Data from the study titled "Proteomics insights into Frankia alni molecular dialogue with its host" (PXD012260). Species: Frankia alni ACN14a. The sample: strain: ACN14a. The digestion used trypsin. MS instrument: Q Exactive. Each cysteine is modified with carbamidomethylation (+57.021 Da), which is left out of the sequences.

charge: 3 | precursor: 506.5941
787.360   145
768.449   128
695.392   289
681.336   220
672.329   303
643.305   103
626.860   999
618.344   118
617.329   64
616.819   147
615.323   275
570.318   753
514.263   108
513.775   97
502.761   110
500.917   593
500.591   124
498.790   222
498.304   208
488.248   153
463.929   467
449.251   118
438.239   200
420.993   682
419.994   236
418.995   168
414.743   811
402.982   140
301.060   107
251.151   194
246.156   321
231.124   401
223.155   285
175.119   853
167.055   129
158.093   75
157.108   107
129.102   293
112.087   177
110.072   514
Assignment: REVEEGSVSVRDR
Confidence: high, 99%
Modified residues: none; Chemical formula: C60H104N22O24; Theoretical neutral mass: 1516.7594 Da; Matched intensity: 31%; Bonds covered: 6 of 12; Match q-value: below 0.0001; Precursor neutral mass: 1516.760 Da; Residues the ladder does not order: V3-E4, G6-S7, V8-D12
Fragment annotation:
787.360   145 "b7"
768.449   128 "none"
695.392   289 "none"
681.336   220 "y12^2"
672.329   303 "b12^2"
643.305   103 "b5"
626.860   999 "none"
618.344   118 "none"
617.329   64 "none"
616.819   147 "y11^2"
615.323   275 "y5-NH3"
570.318   753 "none"
514.263   108 "b4"
513.775   97 "none"
502.761   110 "y9^2"
500.917   593 "parent-NH3^3"
500.591   124 "parent-H2O^3"
498.790   222 "none"
498.304   208 "none"
488.248   153 "none"
463.929   467 "none"
449.251   118 "none"
438.239   200 "y8^2"
420.993   682 "none"
419.994   236 "none"
418.995   168 "none"
414.743   811 "none"
402.982   140 "none"
301.060   107 "none"
251.151   194 "none"
246.156   321 "none"
231.124   401 "none"
223.155   285 "none"
175.119   853 "y1"
167.055   129 "none"
158.093   75 "y1-NH3"
157.108   107 "y1-H2O"
129.102   293 "none"
112.087   177 "immonium R-NH3"
110.072   514 "none"